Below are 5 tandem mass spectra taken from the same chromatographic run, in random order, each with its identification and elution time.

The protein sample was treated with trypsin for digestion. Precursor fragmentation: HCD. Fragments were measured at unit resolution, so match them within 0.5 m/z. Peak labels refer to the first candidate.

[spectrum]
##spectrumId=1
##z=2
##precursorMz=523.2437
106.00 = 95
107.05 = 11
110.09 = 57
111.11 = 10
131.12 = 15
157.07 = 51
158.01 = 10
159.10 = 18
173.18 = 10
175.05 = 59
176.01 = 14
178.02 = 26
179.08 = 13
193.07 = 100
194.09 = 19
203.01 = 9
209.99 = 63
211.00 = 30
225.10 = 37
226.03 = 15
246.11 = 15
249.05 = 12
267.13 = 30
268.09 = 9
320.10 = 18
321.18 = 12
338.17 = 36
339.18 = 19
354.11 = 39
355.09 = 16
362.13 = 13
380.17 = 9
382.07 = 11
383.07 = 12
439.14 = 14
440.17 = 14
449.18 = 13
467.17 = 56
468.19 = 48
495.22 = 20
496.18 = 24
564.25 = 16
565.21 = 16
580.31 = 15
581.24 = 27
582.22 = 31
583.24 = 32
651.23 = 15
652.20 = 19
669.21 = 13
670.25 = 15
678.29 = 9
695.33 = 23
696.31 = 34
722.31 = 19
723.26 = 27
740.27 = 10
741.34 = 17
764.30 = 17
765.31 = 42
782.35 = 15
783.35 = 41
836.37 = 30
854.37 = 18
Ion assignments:
y1 106.00
H immonium 110.09
a2 173.18
y2 193.07
y3-H2O 246.11
b3-H2O 320.10
b3 338.17
a4 439.14
b4-H2O 449.18
b4 467.17
b5 580.31
b6 695.33
b7-H2O 764.30
b7 782.35
Suggested sequence: ISHELDSASS
P(correct): 0.99
tR = 22.7 min

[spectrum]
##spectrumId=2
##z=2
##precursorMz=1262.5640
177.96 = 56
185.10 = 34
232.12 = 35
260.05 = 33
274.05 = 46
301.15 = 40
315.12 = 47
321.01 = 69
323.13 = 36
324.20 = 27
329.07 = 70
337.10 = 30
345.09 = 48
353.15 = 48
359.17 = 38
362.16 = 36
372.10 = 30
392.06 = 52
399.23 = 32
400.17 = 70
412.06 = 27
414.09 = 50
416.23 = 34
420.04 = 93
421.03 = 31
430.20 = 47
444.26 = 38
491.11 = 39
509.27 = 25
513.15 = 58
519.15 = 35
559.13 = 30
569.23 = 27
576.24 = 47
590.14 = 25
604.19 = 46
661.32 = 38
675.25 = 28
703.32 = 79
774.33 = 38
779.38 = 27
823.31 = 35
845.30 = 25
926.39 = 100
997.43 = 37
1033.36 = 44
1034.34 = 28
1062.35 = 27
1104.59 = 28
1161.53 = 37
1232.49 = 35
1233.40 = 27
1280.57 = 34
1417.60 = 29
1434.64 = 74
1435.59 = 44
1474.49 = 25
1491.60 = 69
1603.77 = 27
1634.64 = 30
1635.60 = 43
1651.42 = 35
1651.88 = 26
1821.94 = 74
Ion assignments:
b2 185.10
b3 345.09
a5 576.24
y5 590.14
b5 604.19
y6 661.32
a6 675.25
b6 703.32
a8 845.30
y8 926.39
y9 997.43
b9 1033.36
b9 iso1 1034.34
a10 1062.35
y11 1280.57
y13-NH3 1417.60
y13 1434.64
y13 iso1 1435.59
y14 1491.60
y17 1821.94
Suggested sequence: LAC[Carbamidomethyl]C[Carbamidomethyl]VVGLC[Carbamidomethyl]GPGPWAHQAQENAE
P(correct): 0.99
tR = 61.3 min

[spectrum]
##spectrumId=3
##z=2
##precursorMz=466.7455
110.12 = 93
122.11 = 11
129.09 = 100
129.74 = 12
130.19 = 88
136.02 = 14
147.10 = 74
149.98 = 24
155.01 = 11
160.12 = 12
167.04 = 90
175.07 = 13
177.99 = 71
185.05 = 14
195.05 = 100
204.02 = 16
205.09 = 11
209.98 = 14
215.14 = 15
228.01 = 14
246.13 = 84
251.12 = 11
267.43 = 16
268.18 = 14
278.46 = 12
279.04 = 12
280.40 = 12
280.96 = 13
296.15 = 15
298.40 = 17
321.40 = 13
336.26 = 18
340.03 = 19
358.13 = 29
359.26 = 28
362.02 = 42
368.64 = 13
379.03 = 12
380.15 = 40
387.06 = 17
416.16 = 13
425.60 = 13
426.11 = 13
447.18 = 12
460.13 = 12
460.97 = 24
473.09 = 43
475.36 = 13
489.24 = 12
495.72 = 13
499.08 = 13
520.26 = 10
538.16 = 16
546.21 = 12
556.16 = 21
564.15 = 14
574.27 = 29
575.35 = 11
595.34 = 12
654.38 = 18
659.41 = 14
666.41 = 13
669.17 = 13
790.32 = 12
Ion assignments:
H immonium 110.12
y1-H2O 129.09
Y immonium 136.02
y1 147.10
a2 167.04
b2 195.05
y2 246.13
b3-H2O 340.03
b3 358.13
y3 359.26
b4 473.09
b5-H2O 556.16
b5 574.27
y5 575.35
Suggested sequence: GHYDTLVK
P(correct): 0.99
tR = 31.9 min

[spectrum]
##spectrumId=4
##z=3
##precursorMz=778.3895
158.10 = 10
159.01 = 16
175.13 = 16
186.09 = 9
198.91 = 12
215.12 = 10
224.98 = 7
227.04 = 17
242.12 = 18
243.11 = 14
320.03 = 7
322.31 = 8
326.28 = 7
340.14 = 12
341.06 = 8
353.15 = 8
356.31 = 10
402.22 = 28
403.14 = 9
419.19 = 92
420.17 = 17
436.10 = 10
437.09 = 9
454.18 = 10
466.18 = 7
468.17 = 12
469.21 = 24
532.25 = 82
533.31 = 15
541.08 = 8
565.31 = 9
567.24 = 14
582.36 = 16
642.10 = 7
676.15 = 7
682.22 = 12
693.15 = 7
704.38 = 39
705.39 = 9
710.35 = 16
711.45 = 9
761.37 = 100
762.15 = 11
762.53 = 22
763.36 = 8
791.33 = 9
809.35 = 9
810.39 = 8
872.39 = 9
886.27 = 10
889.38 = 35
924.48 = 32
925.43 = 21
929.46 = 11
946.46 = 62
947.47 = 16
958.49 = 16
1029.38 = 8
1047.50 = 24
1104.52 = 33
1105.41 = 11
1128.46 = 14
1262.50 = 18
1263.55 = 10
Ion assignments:
y1-NH3 158.10
y1 175.13
a2 215.12
b2-H2O 224.98
b3 340.14
y3-NH3 402.22
y3-NH3 iso1 403.14
y3 419.19
y3 iso1 420.17
b4 469.21
y4 532.25
y4 iso1 533.31
b5 582.36
y6 704.38
b6 710.35
b6 iso1 711.45
y7 761.37
b7-H2O 791.33
b7 809.35
y8-NH3 872.39
y8 889.38
b8 924.48
b8 iso1 925.43
y9-NH3 929.46
y9 946.46
y9 iso1 947.47
y10-H2O 1029.38
y10 1047.50
y11 1104.52
y11 iso1 1105.41
b10 1128.46
y13 1262.50
y13 iso1 1263.55
Suggested sequence: KNPELQVDFGTGTGQGGDIPFR
P(correct): 0.99
tR = 62.2 min

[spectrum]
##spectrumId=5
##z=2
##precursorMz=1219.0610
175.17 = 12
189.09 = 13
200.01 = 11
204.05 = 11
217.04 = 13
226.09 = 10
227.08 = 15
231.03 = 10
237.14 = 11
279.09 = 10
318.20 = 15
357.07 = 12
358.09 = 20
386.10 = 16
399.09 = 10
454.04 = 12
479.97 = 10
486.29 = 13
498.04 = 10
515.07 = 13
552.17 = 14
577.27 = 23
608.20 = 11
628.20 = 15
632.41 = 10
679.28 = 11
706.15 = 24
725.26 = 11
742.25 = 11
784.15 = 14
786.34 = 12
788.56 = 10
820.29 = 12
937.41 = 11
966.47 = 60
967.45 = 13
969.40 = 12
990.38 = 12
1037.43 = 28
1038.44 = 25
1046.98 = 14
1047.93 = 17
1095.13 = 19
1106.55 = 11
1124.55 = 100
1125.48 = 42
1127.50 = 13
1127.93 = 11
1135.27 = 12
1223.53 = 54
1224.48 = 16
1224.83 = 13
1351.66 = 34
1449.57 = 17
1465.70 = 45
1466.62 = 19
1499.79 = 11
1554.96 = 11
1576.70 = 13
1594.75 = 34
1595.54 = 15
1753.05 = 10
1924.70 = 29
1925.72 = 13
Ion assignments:
y1 175.17
a2 189.09
b2-NH3 200.01
b2 217.04
y2-NH3 318.20
b6-H2O 552.17
y4 577.27
y7 966.47
y7 iso1 967.45
y8 1037.43
y18++ 1046.98
y9-H2O 1106.55
y9 1124.55
y9 iso1 1125.48
y10 1223.53
y10 iso1 1224.48
y11 1351.66
y12 1465.70
y12 iso1 1466.62
y13-H2O 1576.70
y13 1594.75
Suggested sequence: SEQPAGC[Carbamidomethyl]LENQVSAFLEEIC[Carbamidomethyl]R
P(correct): 0.99
tR = 93.8 min